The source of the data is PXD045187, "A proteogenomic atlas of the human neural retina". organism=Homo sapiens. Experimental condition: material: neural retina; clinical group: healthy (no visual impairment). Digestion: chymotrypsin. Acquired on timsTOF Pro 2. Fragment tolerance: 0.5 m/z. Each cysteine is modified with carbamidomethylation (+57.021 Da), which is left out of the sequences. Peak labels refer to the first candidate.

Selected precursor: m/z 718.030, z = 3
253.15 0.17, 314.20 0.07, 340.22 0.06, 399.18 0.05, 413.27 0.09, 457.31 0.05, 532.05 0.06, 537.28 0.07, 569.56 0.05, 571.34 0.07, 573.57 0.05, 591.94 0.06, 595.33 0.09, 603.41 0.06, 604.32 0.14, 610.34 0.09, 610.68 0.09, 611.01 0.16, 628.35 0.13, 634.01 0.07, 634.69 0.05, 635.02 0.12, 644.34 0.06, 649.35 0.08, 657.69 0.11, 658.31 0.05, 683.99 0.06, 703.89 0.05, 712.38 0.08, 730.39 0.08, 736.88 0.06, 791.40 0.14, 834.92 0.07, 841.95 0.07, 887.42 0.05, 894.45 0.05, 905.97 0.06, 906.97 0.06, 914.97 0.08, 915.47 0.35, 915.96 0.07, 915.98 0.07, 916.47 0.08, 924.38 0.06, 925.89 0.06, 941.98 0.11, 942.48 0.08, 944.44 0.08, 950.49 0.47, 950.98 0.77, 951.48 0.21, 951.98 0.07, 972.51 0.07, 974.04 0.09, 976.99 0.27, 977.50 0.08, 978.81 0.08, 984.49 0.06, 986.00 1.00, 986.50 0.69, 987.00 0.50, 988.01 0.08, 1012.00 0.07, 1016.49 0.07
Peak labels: y2+ = 253.15 | b3+ = 314.20 | b4+ = 413.27 | b6+ = 571.34 | b18+++ = 610.68 | b7+ = 628.35 | b13++ or b20+++ = 657.69 | p-H2O+++ = 712.38 | y15++ = 791.40 | y16++ = 834.92 | b18++ = 915.47 | b19-NH3++ or b19-H2O++ = 941.98 | b19++ = 950.98 | b20-H2O++ = 976.99 | y19++ = 984.49 | b20++ = 986.00
Sequences that fit:
#1 LAEVASGEKKNSVVEASEAAY (almost certain, 99%)
PTMs: none; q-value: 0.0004; Source protein: 14-3-3 protein eta (YWHAH, Q04917); Residues: 134-154